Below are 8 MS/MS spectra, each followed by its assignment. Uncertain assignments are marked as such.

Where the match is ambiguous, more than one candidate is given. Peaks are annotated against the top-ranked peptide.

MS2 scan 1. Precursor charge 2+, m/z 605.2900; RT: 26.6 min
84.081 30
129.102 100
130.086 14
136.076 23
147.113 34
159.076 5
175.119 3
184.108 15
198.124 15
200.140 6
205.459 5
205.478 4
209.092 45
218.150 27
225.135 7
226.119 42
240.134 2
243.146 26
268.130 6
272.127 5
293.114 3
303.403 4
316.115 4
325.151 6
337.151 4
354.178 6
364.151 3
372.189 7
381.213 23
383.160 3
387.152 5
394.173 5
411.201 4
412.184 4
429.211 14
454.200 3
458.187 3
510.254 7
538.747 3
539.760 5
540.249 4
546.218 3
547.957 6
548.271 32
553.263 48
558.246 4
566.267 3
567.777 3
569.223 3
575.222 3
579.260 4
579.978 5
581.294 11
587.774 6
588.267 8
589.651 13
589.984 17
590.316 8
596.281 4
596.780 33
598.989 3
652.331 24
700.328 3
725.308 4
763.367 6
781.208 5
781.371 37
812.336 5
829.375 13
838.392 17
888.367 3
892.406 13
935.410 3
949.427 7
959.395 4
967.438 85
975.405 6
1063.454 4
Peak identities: 147.113 (y1) | 218.150 (y2) | 381.213 (y3) | 510.254 (y4) | 581.294 (y5) | 652.331 (y6) | 781.371 (y7) | 967.438 (y8) | 548.271 (y9++) | 243.146 (b2) | 429.211 (b3) | 700.328 (b6) | 829.375 (b7) | 129.102 (y1-H2O) | 130.086 (y1-NH3) | 200.140 (y2-H2O) | 763.367 (y7-H2O) | 949.427 (y8-H2O) | 539.760 (y9-NH3++) | 225.135 (b2-H2O) | 226.119 (b2-NH3) | 411.201 (b3-H2O) | 412.184 (b3-NH3) | 812.336 (b7-NH3) | 975.405 (b8-NH3) | 596.281 (parent-H2O++) | 596.780 (parent-NH3++) | 293.114 (internal EY) | 316.115 (internal E[Carbamidomethyl]E) | 364.151 (internal AEY) | 387.152 (internal E[Carbamidomethyl]EA) | 458.187 (internal E[Carbamidomethyl]EAA) | 84.081 (imm(K-NH3)) | 136.076 (imm(Y))
Potential peptides:
1) NKE[Carbamidomethyl]EAAEYAK (confidence 0.75)

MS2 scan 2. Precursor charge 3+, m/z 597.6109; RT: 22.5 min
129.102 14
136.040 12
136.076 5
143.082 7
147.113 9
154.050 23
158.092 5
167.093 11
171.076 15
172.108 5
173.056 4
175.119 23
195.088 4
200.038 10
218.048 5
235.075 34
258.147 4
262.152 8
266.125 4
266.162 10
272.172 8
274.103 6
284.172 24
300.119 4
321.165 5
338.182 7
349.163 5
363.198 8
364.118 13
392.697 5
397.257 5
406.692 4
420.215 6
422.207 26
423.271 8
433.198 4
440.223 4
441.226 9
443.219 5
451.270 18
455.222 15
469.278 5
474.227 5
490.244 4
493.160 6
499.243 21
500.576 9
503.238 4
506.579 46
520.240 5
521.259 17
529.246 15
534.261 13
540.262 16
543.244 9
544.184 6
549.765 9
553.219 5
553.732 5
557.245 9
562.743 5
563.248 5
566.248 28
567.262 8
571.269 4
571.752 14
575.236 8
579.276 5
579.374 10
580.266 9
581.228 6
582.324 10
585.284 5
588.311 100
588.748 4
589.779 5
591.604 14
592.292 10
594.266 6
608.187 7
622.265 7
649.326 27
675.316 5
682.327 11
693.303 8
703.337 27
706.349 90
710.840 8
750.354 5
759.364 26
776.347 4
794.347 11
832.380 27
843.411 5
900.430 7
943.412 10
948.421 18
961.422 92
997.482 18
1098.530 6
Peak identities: 175.119 (y1) | 420.215 (y4) | 649.326 (y7) | 706.349 (y8) | 843.411 (y9) | 422.207 (y9++) | 900.430 (y10) | 997.482 (y11) | 499.243 (y11++) | 1098.530 (y12) | 549.765 (y12++) | 585.284 (y13++) | 682.327 (y14++) | 710.840 (y15++) | 759.364 (y16++) | 506.579 (y16+++) | 540.262 (y17+++) | 173.056 (b2) | 274.103 (b3) | 622.265 (b6) | 693.303 (b7) | 794.347 (b8) | 948.421 (b10) | 543.244 (b11++) | 571.752 (b12++) | 158.092 (y1-NH3) | 490.244 (y11-H2O++) | 750.354 (y16-H2O++) | 562.743 (b12-H2O++) | 594.266 (a6) | 591.604 (parent-H2O+++) | 349.163 (internal PGH[Carbamidomethyl]) | 563.248 (b12-H2O++ isotope)
Potential peptides:
1) GDTPGH[Carbamidomethyl]ATPGHGGATSSAR (confidence 0.90)
Cleavages seen: 13 of 18; From protein: Splicing factor 3B subunit 1 (SF3B1, O75533); Position in protein: 271-289; Organism: Homo sapiens

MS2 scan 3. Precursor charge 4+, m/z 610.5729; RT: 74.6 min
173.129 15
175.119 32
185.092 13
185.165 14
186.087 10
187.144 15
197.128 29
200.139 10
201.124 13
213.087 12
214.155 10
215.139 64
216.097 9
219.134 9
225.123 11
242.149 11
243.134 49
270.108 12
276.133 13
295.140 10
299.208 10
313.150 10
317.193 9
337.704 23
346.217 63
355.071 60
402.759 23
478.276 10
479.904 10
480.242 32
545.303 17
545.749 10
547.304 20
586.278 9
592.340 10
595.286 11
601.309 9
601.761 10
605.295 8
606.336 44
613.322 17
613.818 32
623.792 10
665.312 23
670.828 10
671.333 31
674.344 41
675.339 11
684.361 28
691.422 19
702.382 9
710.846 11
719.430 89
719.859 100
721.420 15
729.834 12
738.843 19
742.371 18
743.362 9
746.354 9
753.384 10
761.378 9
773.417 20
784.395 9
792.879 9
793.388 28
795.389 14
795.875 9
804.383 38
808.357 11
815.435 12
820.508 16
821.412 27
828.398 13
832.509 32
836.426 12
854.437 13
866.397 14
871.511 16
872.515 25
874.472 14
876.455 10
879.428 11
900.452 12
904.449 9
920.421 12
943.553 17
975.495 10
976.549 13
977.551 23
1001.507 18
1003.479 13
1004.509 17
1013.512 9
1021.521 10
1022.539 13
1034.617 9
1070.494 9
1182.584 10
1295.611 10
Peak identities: 742.371 (y7) | 879.428 (y8) | 1295.611 (y12) | 804.383 (y15++) | 242.149 (b3) | 606.336 (b6) | 719.430 (b7) | 832.509 (b8) | 674.344 (b19+++) | 243.134 (y2-H2O) | 795.389 (y15-H2O++) | 795.875 (y15-NH3++) | 702.382 (b7-NH3) | 214.155 (a3) | 691.422 (a7) | 295.140 (internal PSQ-H2O) | 313.150 (internal PSQ) | 478.276 (internal LLHN)
Potential peptides:
1) AGLLHNILPSQSTDLHHSVGTEL (confidence 0.90)
Cleavages seen: 8 of 22; From protein: DNA-dependent protein kinase catalytic subunit (PRKDC, P78527); Position in protein: 1461-1483; Organism: Homo sapiens

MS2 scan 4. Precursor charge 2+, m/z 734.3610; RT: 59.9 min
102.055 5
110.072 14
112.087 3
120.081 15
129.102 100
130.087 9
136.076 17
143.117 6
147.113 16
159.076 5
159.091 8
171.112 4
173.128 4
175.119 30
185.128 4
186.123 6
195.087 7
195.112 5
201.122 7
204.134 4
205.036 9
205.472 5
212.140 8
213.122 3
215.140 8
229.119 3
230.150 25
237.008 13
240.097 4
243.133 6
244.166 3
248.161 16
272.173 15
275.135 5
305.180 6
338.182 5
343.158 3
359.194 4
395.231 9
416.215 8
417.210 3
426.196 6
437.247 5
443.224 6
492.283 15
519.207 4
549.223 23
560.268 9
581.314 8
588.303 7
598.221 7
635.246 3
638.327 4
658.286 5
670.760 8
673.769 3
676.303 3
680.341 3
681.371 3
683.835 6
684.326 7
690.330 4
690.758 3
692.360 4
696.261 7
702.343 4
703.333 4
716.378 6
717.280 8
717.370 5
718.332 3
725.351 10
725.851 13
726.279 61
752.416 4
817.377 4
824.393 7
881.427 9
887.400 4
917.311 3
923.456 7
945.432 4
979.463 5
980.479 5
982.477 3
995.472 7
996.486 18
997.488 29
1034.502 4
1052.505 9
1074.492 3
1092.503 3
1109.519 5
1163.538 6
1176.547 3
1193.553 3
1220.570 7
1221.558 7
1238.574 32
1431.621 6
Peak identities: 147.113 (y1) | 248.161 (y2) | 395.231 (y3) | 581.314 (y4) | 824.393 (y6) | 923.456 (y7) | 1052.505 (y8) | 1238.574 (y9) | 683.835 (y10++) | 230.150 (b2) | 416.215 (b3) | 887.400 (b7) | 1220.570 (b9) | 129.102 (y1-H2O) | 130.087 (y1-NH3) | 1034.502 (y8-H2O) | 1221.558 (y9-NH3) | 212.140 (b2-H2O) | 213.122 (b2-NH3) | 725.351 (parent-H2O++) | 725.851 (parent-NH3++) | 102.055 (imm(E)) | 120.081 (imm(F)) | 159.091 (imm(W))
Potential peptides:
1) TKE[Carbamidomethyl]EVNEWFTK (confidence 0.65)
2) TKEE[Carbamidomethyl]VNEWFTK (confidence 0.05)

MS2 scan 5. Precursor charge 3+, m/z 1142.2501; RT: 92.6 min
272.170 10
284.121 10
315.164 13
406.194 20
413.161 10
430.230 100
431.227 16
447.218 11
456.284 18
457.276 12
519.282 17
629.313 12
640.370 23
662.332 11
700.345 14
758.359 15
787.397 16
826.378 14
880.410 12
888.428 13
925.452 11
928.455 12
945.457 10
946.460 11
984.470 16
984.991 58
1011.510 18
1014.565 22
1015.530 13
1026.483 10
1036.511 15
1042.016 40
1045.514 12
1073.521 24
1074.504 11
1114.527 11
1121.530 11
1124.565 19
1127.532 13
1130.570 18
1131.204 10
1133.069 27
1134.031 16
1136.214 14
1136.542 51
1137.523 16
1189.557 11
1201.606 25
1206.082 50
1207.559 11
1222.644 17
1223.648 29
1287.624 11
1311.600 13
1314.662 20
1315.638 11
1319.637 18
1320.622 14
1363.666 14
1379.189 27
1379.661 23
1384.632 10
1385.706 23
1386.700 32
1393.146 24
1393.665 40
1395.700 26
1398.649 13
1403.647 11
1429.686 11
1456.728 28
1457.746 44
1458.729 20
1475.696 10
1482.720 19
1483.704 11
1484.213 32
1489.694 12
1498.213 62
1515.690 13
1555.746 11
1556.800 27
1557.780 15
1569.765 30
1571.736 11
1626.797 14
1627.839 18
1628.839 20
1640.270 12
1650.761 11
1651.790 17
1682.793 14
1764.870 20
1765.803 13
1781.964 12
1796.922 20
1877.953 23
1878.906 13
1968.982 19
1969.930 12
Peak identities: 430.230 (y4) | 640.370 (y6) | 1014.565 (y9) | 1395.700 (y12) | 1482.720 (y13) | 1569.765 (y14) | 629.313 (b5) | 315.164 (b5++) | 787.397 (b7) | 888.428 (b8) | 945.457 (b9) | 1073.521 (b10) | 1314.662 (b12) | 758.359 (b14++) | 1628.839 (b15) | 1015.530 (b19++) | 1206.082 (b22++) | 1319.637 (b24++) | 1498.213 (b27++) | 928.455 (b9-NH3) | 1136.214 (parent-H2O+++) | 1136.542 (parent-NH3+++) | 284.121 (internal PGE) | 946.460 (b9 isotope)
Potential peptides:
1) RLETEASTGQQLNSLNLSSPFDLNFPLPGEK with a sodium ion in place of a proton (+21.982 Da) (unlocalised) (confidence 0.90)
From protein: Mini-chromosome maintenance complex-binding protein (MCMBP, Q9BTE3); Position in protein: 205-235; Organism: Homo sapiens

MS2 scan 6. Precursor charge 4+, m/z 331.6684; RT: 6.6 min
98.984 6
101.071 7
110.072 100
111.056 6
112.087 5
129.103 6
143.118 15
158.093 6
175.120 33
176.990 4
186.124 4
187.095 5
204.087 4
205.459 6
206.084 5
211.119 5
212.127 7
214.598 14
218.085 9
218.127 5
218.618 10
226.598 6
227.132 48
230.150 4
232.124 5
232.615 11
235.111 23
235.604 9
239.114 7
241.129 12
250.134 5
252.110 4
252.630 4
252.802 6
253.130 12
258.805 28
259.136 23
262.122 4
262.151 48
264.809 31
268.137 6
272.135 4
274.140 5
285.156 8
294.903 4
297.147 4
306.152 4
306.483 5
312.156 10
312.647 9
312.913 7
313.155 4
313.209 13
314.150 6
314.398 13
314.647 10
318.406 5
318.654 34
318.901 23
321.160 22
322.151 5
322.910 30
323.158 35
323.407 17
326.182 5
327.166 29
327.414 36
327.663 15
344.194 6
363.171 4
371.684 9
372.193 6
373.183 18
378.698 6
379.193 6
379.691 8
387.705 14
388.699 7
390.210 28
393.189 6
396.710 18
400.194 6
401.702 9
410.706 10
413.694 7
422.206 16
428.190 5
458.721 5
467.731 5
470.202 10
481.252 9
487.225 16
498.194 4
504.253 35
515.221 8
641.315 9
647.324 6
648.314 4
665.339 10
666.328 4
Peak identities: 175.120 (y1) | 262.151 (y2) | 390.210 (y3) | 504.253 (y4) | 252.630 (y4++) | 641.315 (y5) | 321.160 (y5++) | 371.684 (y6++) | 422.206 (y7++) | 230.150 (b2) | 344.194 (b3) | 481.252 (b4) | 241.129 (b4++) | 410.706 (b7++) | 274.140 (b7+++) | 467.731 (b8++) | 312.156 (b8+++) | 158.093 (y1-NH3) | 373.183 (y3-NH3) | 187.095 (y3-NH3++) | 487.225 (y4-NH3) | 312.647 (y5-NH3++) | 363.171 (y6-NH3++) | 413.694 (y7-NH3++) | 326.182 (b3-H2O) | 232.124 (b4-H2O++) | 232.615 (b4-NH3++) | 665.339 (b6-H2O) | 666.328 (b6-NH3) | 401.702 (b7-H2O++) | 458.721 (b8-H2O++) | 327.166 (parent-H2O++++) | 327.414 (parent-NH3++++) | 211.119 (internal HT-CO) | 239.114 (internal HT) | 252.110 (internal NH) | 101.071 (imm(Q)) | 110.072 (imm(H)) | 112.087 (imm(R-NH3)) | 327.663 (parent-NH3++++ isotope)
Potential peptides:
1) SK[Methyl]NHTTHNQSR (confidence 0.85)
Cleavages seen: 9 of 10; From protein: Large ribosomal subunit protein eL29 (RPL29, P47914); Position in protein: 4-14; Organism: Homo sapiens

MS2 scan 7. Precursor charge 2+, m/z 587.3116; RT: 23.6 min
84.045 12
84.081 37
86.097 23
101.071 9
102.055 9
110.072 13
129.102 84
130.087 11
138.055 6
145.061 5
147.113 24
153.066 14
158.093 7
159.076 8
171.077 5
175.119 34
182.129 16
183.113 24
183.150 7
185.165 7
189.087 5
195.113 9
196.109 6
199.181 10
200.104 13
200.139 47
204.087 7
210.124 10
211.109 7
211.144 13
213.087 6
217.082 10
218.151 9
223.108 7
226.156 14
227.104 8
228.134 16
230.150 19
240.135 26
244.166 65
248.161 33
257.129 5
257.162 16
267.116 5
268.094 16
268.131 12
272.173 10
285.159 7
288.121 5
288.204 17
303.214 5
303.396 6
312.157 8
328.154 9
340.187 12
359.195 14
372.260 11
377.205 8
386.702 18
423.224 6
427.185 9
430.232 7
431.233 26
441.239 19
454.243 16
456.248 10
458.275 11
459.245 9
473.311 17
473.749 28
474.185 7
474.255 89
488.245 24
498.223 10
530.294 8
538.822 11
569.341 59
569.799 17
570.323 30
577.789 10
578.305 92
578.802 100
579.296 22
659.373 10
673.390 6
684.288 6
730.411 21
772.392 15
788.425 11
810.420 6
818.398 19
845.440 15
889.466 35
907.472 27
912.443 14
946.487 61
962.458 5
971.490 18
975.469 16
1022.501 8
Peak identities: 147.113 (y1) | 244.166 (y2) | 372.260 (y3) | 473.311 (y4) | 659.373 (y5) | 730.411 (y6) | 845.440 (y7) | 423.224 (y7++) | 946.487 (y8) | 473.749 (y8++) | 228.134 (b2) | 129.102 (y1-H2O) | 130.087 (y1-NH3) | 226.156 (y2-H2O) | 210.124 (b2-H2O) | 211.109 (b2-NH3) | 312.157 (b3-NH3) | 427.185 (b4-NH3) | 498.223 (b5-NH3) | 684.288 (b6-NH3) | 912.443 (b8-H2O) | 101.071 (a1) | 200.139 (a2) | 578.305 (parent-H2O++) | 578.802 (parent-NH3++) | 288.121 (internal TDA) | 474.185 (internal TDAE[Carbamidomethyl]) | 84.045 (imm(Q-NH3)) | 84.081 (imm(K-NH3))
Potential peptides:
1) QVTDAE[Carbamidomethyl]TKPK (confidence 0.75)

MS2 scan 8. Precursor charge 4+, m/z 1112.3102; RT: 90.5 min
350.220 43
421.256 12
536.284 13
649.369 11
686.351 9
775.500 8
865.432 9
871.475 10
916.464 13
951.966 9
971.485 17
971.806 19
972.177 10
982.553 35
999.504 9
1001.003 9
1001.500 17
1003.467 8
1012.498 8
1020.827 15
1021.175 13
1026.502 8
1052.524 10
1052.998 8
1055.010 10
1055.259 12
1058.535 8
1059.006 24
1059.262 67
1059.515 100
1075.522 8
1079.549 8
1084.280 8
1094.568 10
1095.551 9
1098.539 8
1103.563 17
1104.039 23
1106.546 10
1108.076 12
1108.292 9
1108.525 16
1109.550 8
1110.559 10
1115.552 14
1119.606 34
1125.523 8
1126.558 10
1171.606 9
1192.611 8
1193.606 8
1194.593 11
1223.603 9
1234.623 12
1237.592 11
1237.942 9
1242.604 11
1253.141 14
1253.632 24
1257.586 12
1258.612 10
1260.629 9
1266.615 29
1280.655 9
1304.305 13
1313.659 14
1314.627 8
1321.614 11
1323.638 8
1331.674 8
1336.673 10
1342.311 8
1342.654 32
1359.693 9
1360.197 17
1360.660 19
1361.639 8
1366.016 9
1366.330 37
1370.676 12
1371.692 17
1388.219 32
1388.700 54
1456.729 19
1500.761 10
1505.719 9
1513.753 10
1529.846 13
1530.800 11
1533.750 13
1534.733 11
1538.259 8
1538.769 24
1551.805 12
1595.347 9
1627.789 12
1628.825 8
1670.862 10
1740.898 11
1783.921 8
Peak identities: 982.553 (y8) | 1119.606 (y9) | 1234.623 (y10) | 1371.692 (y11) | 686.351 (y11++) | 1500.761 (y12) | 1001.003 (y17++) | 1058.535 (y18++) | 1171.606 (y20++) | 1253.141 (y21++) | 1359.693 (y24++) | 1388.219 (y25++) | 1456.729 (y26++) | 971.485 (y26+++) | 1538.259 (y27++) | 1342.311 (y35+++) | 1366.016 (y36+++) | 350.220 (b3) | 421.256 (b4) | 536.284 (b5) | 649.369 (b6) | 865.432 (b8) | 1012.498 (b9) | 1126.558 (b10) | 1257.586 (b11) | 1370.676 (b12) | 1533.750 (b13) | 1109.550 (b30+++) | 1106.546 (y19-NH3++) | 1108.525 (b10-H2O) | 1001.500 (y17++ isotope) | 1253.632 (y21++ isotope) | 1342.654 (y35+++ isotope) | 1360.197 (y24++ isotope) | 1538.769 (y27++ isotope)
Potential peptides:
1) LVHADLSEFNMLYHGGGVYIIDVSQSVEHDHPHALEFLR isolated at M+1 (confidence 0.35)
2) LVHADLSEFNMLYHGGGVYIIDVSQ[Deamidated]SVEHDHPHALEFLR (confidence 0.30)

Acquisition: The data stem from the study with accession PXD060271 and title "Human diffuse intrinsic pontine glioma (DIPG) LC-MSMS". Taxon: Homo sapiens. Recorded for this sample: material: cells; extract: anti-Flag immunoprecipitation. Enzyme: trypsin. The mass spectrometer used was Q Exactive HF, with HCD as the fragmentation method.